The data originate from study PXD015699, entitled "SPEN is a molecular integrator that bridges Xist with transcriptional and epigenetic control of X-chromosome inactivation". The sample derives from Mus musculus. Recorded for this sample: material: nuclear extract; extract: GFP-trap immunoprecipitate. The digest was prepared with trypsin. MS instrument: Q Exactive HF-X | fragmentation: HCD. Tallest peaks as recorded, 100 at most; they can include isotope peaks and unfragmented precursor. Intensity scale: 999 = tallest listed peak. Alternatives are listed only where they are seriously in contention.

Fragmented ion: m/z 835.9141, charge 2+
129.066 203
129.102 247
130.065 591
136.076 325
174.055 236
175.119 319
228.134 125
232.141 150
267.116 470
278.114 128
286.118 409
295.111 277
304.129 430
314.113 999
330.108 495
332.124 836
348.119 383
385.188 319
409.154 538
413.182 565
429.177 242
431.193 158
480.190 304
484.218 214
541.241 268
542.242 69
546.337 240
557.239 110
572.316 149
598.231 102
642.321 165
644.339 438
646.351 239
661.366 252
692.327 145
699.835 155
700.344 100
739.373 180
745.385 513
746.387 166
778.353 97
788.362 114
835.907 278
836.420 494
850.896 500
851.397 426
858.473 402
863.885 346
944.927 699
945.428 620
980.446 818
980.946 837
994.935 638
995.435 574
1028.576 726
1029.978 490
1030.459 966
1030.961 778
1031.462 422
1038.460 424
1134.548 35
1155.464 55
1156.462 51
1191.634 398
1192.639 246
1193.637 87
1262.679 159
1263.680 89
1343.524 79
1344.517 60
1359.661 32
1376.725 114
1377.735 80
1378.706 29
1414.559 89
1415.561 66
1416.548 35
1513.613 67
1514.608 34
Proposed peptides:
  MYNAYGLITPEDRK 99%
Calculated mass: 1669.8134 Da
Precursor mass error: +0.2 ppm
Backbone bonds with an ion: 7 of 13
Measured neutral mass: 1669.814 Da
Stretches of unproven order: M1-Y2, G6-L7, P10-K14
Assignments:
ion	m/z
y1-H2O	129.102
immonium Y	136.076
a2	267.116
b2	295.111
b3	409.154
b4	480.190
y5	644.339
y6	745.385
y6 M+1	746.387
y7	858.473
y9	1028.576
y10	1191.634
y10 M+1	1192.639
y10 M+2	1193.637
y11	1262.679
y11 M+1	1263.680
y12	1376.725
y12 M+1	1377.735